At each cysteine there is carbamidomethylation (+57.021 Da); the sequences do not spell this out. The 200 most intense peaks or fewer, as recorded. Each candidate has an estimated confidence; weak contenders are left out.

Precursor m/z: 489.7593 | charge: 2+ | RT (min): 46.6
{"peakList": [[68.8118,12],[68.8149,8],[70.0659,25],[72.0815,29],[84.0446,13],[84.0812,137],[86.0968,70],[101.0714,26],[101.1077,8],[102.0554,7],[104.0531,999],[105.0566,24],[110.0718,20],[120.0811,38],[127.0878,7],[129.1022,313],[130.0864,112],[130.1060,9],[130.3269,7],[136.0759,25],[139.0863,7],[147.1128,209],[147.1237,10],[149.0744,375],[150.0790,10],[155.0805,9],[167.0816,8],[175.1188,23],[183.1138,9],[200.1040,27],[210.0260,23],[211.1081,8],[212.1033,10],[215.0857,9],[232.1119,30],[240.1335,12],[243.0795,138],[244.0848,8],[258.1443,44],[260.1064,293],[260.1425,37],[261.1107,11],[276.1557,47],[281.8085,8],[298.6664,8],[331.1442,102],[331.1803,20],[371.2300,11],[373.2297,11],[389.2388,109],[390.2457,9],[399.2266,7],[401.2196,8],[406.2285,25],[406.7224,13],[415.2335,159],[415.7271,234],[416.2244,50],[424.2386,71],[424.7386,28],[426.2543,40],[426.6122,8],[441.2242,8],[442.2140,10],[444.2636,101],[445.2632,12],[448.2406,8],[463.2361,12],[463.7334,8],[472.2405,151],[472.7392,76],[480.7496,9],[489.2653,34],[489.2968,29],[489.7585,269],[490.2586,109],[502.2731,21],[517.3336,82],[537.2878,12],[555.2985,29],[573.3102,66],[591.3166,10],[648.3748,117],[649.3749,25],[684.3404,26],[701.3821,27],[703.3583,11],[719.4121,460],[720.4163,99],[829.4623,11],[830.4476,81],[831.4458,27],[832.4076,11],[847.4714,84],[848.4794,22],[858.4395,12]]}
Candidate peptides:
1. MQAMKLEK [very high, 99%]
Calculated monoisotopic mass: 977.5038 Da; Matched intensity: 78%; Precursor neutral mass: 977.504 Da; Residues whose order the peaks leave open: none
Explained peaks:
ion	m/z
imm. M	104.0531
y6	719.4121
y1-H2O	129.1022
b2	260.1064
precursor^2+	489.7585
y7-NH3^2+	415.7271
y1	147.1128
y7-H2O^2+	415.2335
b2-NH3	243.0795
imm. K-NH3	84.0812
y5	648.3748
y1-NH3	130.0864
y3	389.2388
precursor^2+ isotope	490.2586
b3	331.1442
internal AMKL	444.2636
y6 isotope	720.4163
y7	847.4714
y4	517.3336
y7-NH3	830.4476
y7^2+	424.2386
imm. L/I	86.0968
y2	276.1557
y2-H2O	258.1443
internal MK	260.1425
a2	232.1119
y7^2+ isotope	424.7386
y7-NH3 isotope	831.4458
internal QA	200.1040
imm. Q	101.0714
y5 isotope	649.3749
imm. M isotope	105.0566
y7 isotope	848.4794
internal MKLE	502.2731
internal AMK	331.1803
imm. E-H2O	84.0446
internal AMKL isotope	445.2632
b6	703.3583
b7	832.4076
y7-H2O	829.4623
internal MKL	373.2297
y3-H2O	371.2300
b2 isotope	261.1107
precursor-H2O^2+	480.7496
y1-H2O isotope	130.1060
y3 isotope	390.2457
imm. K	101.1077
b2-NH3 isotope	244.0848
imm. E	102.0554

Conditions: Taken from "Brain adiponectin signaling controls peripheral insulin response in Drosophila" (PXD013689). The sample analysed here came from Drosophila melanogaster. The sample: material: whole larvae lysate; extract: anti-Myc immunoprecipitation. Cleavage enzyme: trypsin. Analysis was carried out on Q Exactive.